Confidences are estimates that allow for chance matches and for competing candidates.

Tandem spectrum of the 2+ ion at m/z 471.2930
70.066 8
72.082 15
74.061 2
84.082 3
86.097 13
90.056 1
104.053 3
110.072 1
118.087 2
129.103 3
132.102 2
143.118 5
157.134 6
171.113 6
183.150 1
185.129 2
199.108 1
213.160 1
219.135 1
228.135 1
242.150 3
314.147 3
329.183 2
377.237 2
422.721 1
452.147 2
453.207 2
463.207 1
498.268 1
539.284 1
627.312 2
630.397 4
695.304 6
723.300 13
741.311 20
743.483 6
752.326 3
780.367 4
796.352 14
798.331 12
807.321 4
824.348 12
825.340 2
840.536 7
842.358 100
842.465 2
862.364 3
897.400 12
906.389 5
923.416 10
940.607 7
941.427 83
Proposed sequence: TPLLRATVA
Estimated confidence: 85%
Modified residues: none; Molecular formula: C42H76N12O12; Intensity explained: 15%; Bond coverage: 5 of 8; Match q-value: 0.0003; Residues the ladder does not order: L4-T7
Assigned peaks:
70.066 → immonium P
72.082 → immonium V
74.061 → a1
86.097 → immonium L/I
90.056 → y1
171.113 → a2
199.108 → b2
377.237 → b7++
630.397 → y6
743.483 → y7
840.536 → y8

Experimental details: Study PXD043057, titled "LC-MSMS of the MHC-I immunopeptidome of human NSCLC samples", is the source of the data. The sample is from Homo sapiens. The peptides went into the measurement without being digested by a protease. Instrument | orbitrap.